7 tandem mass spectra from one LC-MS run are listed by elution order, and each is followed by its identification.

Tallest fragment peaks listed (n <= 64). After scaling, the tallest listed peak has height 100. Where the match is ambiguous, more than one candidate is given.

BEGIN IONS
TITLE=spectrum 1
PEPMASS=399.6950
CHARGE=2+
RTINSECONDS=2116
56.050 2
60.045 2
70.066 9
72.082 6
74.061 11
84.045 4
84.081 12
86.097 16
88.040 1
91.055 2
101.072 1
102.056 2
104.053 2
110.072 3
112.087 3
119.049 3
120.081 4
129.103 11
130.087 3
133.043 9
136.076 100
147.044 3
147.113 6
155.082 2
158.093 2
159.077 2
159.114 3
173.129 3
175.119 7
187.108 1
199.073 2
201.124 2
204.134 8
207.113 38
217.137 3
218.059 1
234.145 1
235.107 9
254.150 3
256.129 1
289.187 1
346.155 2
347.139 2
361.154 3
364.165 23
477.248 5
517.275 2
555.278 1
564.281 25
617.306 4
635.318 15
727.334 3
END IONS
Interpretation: YASLC[Carbamidomethyl]GK
Estimated probability: 0.99
Assigned peaks: 60.045 S immonium, 84.081 K-NH3 immonium, 86.097 L/I immonium, 129.103 y1-H2O, 130.087 y1-NH3, 133.043 C(cam) immonium, 136.076 Y immonium, 147.113 y1, 159.077 int. AS, 173.129 int. SL-CO, 187.108 y2-NH3, 201.124 int. SL, 204.134 y2, 207.113 a2, 218.059 int. C[Carbamidomethyl]G, 235.107 b2, 346.155 y3-H2O, 347.139 y3-NH3, 361.154 int. SLC[Carbamidomethyl], 364.165 y3, 477.248 y4, 564.281 y5, 617.306 y6-H2O, 635.318 y6

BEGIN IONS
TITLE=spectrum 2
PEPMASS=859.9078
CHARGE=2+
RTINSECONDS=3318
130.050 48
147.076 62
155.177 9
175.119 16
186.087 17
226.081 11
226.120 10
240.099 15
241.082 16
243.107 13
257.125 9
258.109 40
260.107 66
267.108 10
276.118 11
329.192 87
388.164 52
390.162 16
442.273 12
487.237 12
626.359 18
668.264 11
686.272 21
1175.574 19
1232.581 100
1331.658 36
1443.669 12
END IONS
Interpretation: MQQVGGSGQTESSLPGR
Estimated probability: 0.90
Assigned peaks: 175.119 y1, 186.087 int. GQ, 257.125 int. QQ, 260.107 b2, 329.192 y3, 388.164 b3, 442.273 y4, 487.237 b4, 1175.574 y12, 1232.581 y13, 1331.658 y14

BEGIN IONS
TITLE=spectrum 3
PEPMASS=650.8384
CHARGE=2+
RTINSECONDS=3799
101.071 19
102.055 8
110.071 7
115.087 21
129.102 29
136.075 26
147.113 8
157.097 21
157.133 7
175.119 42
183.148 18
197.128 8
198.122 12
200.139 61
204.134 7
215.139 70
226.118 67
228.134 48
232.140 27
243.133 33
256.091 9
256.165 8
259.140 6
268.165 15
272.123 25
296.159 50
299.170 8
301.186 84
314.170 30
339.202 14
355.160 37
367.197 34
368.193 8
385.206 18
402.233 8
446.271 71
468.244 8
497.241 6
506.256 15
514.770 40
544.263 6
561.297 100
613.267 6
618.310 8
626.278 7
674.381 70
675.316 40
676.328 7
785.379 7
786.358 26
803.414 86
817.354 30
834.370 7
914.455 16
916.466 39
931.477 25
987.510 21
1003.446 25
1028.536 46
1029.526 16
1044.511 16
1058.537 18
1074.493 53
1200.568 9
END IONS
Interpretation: ELAALQGSETPGK
Estimated probability: 0.99
Assigned peaks: 101.071 Q immonium, 102.055 a1, 129.102 y1-H2O, 147.113 y1, 204.134 y2, 215.139 a2, 243.133 b2, 256.165 int. LAA, 296.159 b3-H2O, 299.170 int. LQG, 301.186 y3, 314.170 b3, 367.197 b4-H2O, 385.206 b4, 402.233 y4, 618.310 y6, 785.379 y8-H2O, 786.358 y8-NH3, 916.466 y9, 987.510 y10, 1058.537 y11

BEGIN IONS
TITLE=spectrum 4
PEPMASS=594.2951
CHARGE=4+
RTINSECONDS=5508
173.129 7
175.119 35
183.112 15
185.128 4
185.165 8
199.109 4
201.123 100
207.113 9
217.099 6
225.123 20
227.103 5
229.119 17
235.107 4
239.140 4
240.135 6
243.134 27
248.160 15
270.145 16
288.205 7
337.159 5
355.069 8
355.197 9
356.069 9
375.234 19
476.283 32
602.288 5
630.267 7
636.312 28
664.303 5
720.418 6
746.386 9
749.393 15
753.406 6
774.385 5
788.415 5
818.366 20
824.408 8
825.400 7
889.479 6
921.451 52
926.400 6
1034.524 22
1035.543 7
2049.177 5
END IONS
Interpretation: DLQGGEKEEPEKLGDIC[Carbamidomethyl]TSLR
Estimated probability: 0.90
Assigned peaks: 175.119 y1, 199.109 int. EP-CO, 201.123 a2, 227.103 int. EP, 229.119 b2, 288.205 y2, 355.197 int. PEK, 375.234 y3, 476.283 y4, 636.312 y5, 749.393 y6, 921.451 y8, 1034.524 y9

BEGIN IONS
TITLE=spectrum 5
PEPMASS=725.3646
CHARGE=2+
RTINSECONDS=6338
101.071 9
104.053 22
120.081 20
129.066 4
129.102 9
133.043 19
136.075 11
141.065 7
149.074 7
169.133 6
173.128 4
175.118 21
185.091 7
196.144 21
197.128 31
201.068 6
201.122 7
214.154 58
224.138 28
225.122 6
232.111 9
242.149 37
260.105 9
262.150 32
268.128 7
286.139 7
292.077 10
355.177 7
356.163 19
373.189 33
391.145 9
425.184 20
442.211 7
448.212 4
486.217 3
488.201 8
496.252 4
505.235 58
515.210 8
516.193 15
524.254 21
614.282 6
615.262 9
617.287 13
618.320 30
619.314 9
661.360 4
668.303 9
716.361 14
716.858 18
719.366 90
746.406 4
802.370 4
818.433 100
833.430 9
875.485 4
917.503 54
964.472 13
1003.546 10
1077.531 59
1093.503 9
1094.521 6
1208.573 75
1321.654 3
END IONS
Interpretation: QLMC[Carbamidomethyl]VVTLGGESR
Estimated probability: 0.99
Assigned peaks: 101.071 a1, 104.053 M immonium, 133.043 C(cam) immonium, 173.128 int. VT-CO, 175.118 y1, 201.122 int. VT, 214.154 a2, 224.138 b2-H2O, 225.122 b2-NH3, 232.111 int. C[Carbamidomethyl]V-CO, 242.149 b2, 260.105 int. C[Carbamidomethyl]V, 262.150 y2, 292.077 int. MC[Carbamidomethyl], 355.177 b3-H2O, 356.163 b3-NH3, 373.189 b3, 391.145 int. MC[Carbamidomethyl]V, 448.212 y4, 505.235 y5, 515.210 b4-H2O, 516.193 b4-NH3, 614.282 b5-H2O, 615.262 b5-NH3, 618.320 y6, 716.361 parent-H2O²⁺, 716.858 parent-H2O²⁺ 13C, 719.366 y7, 818.433 y8, 917.503 y9, 1077.531 y10, 1208.573 y11, 1321.654 y12

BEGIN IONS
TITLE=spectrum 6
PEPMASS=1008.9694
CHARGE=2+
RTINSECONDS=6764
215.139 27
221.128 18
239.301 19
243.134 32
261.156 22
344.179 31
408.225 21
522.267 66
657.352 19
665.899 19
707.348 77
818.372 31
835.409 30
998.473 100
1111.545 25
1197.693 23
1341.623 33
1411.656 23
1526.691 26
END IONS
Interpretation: LETFDANDLYQGQNFNK
Estimated probability: 0.99
Assigned peaks: 215.139 a2, 243.134 b2, 261.156 y2, 344.179 b3, 408.225 y3, 522.267 y4, 707.348 y6, 818.372 y7-NH3, 835.409 y7, 998.473 y8, 1111.545 y9, 1411.656 y12, 1526.691 y13

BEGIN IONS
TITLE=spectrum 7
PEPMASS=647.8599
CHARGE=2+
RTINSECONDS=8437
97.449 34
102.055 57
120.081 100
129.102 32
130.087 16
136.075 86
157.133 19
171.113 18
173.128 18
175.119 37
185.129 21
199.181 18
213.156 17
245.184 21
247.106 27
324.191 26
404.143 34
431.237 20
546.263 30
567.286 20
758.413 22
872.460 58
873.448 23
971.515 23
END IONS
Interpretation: [Gln->pyro-Glu]-QVIVNLVDQAGR
Estimated probability: 0.99
Assigned peaks: 175.119 y1, 324.191 b3, 431.237 y4, 546.263 y5, 758.413 y7, 872.460 y8, 971.515 y9

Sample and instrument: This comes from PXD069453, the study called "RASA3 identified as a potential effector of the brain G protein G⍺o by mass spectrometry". Species of origin: Mus musculus. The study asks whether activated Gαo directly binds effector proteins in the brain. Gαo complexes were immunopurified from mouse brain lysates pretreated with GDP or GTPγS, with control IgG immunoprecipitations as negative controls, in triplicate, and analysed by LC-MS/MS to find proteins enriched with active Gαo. Sample conditions: material: whole brain lysate immunoprecipitate; treatment: anti-Gαo IP, GDP; dose: 100 µM nucleotide; extract: gel plug in-gel tryptic digest. Enzyme used for proteolysis: trypsin. Mass spectrometer used: Q Exactive Plus.